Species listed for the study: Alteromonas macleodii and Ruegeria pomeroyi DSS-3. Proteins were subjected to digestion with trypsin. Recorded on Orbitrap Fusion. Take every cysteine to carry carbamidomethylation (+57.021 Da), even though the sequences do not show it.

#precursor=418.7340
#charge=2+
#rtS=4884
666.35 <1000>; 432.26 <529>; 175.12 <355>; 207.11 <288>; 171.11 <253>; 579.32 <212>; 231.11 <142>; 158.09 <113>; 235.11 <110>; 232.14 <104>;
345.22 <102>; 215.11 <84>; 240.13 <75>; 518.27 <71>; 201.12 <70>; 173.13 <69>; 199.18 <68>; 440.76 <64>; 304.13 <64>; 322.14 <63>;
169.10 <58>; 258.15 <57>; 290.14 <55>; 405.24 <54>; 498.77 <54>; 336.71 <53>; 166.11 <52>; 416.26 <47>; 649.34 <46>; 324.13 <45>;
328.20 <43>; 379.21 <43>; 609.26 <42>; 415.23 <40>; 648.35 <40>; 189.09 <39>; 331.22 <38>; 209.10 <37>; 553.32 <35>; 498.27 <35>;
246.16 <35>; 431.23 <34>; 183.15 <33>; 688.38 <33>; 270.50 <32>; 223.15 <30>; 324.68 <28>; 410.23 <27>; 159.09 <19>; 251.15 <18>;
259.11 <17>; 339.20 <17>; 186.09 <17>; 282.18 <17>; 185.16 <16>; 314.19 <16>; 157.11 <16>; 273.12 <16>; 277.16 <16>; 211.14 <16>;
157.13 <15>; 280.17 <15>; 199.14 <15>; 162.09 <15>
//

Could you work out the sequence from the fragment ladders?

From precursor m/z 418.7340 and charge 2+, the neutral mass comes to 835.453 Da.

y series, C-terminal residue first, counted from water plus a proton (19.018):
y1 175.12: +156.10 = R
y2 232.14: +57.02 = G
y3 345.22: +113.08 = L/I
y4 432.26: +87.04 = S
y5 579.32: +147.06 = F
y6 666.35: +87.03 = S
Last y ion to whole peptide (MH+): 170.11 = a gap, perhaps A + V, or G + L/I

From a start of one proton (1.007), the b ions read from the N-terminal end:
b2 171.11: +170.10 = a gap, perhaps A + V, or G + L/I
b3 258.15: +87.04 = S

These singly charged ions give only part of the sequence: <gap 170.10>SFSLGR. Each L may be isoleucine.

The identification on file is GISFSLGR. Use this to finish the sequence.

170.10 Da is GI, whose residues add up to 170.106.
The whole peptide comes to 835.455 Da, against 835.453 measured.

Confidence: 0.99
Peak assignments: 157.11 (y1-H2O+), 158.09 (y1-NH3+), 171.11 (b2+), 173.13 (int. IS-CO), 175.12 (y1+), 201.12 (int. IS), 207.11 (int. SF-CO), 215.11 (y2-NH3+), 232.14 (y2+), 235.11 (int. SF), 240.13 (b3-H2O+), 258.15 (b3+), 304.13 (int. SFS-H2O), 322.14 (int. SFS), 324.68 (y6-H2O++), 328.20 (y3-NH3+), 345.22 (y3+), 415.23 (y4-NH3+), 432.26 (y4+), 579.32 (y5+), 648.35 (y6-H2O+), 666.35 (y6+)
Another precursor seems to contribute: APIPALGLSNAAR (3+), giving 169.10 (b2+), 246.16 (y2+), 282.18 (b3+), 431.23 (y4+), 518.27 (y5+), 688.38 (y7+)